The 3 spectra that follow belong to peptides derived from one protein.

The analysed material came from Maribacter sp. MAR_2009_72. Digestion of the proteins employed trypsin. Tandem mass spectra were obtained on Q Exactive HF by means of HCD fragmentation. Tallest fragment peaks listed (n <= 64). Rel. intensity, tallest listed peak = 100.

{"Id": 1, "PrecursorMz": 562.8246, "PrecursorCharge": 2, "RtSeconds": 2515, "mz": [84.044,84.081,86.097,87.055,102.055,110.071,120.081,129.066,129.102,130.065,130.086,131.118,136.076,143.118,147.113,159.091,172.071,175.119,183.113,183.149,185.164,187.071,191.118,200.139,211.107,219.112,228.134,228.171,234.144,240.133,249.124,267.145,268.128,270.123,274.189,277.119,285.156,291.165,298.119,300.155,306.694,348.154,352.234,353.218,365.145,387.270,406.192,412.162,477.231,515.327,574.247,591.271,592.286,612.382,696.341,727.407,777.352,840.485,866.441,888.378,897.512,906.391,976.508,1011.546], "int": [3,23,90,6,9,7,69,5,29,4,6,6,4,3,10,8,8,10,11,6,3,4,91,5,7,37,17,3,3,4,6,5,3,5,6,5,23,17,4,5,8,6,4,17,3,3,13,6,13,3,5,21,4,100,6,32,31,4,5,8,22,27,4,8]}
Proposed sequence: INGIDPQIVR, 99%
Fragment ions: y1 (175.12); y2 (274.19); y3 (387.27); y4 (515.33); y5 (612.38); y5^2+ (306.69); y6 (727.41); y7 (840.49); y8 (897.51); y9 (1011.55); b2 (228.13); b3 (285.16); b2-NH3 (211.11); b3-H2O (267.15); b3-NH3 (268.13); a2 (200.14); Q-NH3 immonium (84.04); L/I immonium (86.10); N immonium (87.06)
Another precursor seems to contribute: AFEWNADGSK/2 at m/z 562.75, with y1 (147.11); b2 (219.11); y2 (234.14); y3 (291.17); b3 (348.15); y4 (406.19); y5 (477.23); y6 (591.27); y7 (777.35); y8 (906.39)

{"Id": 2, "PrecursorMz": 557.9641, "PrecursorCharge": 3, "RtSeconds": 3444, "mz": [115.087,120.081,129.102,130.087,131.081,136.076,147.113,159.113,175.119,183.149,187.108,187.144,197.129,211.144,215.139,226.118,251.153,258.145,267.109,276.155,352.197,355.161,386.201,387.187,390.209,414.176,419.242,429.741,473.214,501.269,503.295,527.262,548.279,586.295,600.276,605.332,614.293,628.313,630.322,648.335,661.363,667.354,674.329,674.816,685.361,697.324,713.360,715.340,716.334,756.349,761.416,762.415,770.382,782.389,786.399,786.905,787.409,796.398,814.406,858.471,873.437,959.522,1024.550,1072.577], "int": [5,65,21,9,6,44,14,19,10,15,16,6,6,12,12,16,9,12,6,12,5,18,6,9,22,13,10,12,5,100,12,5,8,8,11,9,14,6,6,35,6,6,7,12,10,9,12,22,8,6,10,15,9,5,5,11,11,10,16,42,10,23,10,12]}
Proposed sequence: VSFEHLTPLFPQEK, 99%
Fragment ions: y1 (147.11); y2 (276.16); y4 (501.27); y5 (648.34); y6 (761.42); y7 (858.47); y7^2+ (429.74); y8 (959.52); y10^2+ (605.33); y13^2+ (786.91); b2 (187.11); b5 (600.28); b6 (713.36); b7 (814.41); b9 (1024.55); y1-H2O (129.10); y1-NH3 (130.09); y2-H2O (258.15); y3-H2O (386.20); y3-NH3 (387.19); y5-H2O (630.32); b7-H2O (796.40); a2 (159.11); a6 (685.36); int. PL-CO (183.15); int. LT-CO (187.14); int. LT-H2O (197.13); int. PL (211.14); int. LT (215.14); int. PQ (226.12); int. EH (267.11); int. HLT (352.20); int. PQE (355.16); int. FEH (414.18); int. FEHL (527.26); F immonium (120.08); y13^2+ 13C (787.41)

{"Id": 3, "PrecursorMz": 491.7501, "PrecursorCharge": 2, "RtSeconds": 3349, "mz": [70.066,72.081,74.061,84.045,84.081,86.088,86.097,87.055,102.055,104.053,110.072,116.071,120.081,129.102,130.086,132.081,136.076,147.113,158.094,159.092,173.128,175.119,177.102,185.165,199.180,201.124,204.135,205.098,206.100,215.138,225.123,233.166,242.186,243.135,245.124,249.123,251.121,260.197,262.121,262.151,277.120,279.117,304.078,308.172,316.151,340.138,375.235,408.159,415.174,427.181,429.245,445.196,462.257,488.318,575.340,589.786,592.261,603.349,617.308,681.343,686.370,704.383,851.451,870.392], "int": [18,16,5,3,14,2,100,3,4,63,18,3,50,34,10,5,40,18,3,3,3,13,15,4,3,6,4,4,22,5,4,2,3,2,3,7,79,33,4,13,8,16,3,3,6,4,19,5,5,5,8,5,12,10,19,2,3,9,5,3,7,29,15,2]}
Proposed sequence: MFEISDLK, 99%
Fragment ions: y1 (147.11); y2 (260.20); y4 (462.26); y5 (575.34); y6 (704.38); y7 (851.45); b2 (279.12); b3 (408.16); y1-H2O (129.10); y1-NH3 (130.09); y2-H2O (242.19); y6-H2O (686.37); a2 (251.12); int. IS-CO (173.13); int. IS (201.12); int. EI-CO (215.14); int. EI-H2O (225.12); int. EI (243.14); int. FE-CO (249.12); int. FE (277.12); int. ISD (316.15); int. EISD (445.20); E-H2O immonium (84.05); K-NH3 immonium (84.08); L/I immonium (86.10); E immonium (102.06); M immonium (104.05); F immonium (120.08)

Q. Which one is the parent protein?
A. Transcription termination factor Rho (rho, A0A1H4P2J7, Maribacter dokdonensis).

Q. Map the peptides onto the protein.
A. MFEISDLK (1-8), INGIDPQIVR (248-257), VSFEHLTPLFPQEK (260-273).

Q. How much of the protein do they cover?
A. Together they cover 32 out of 544 residues (6%).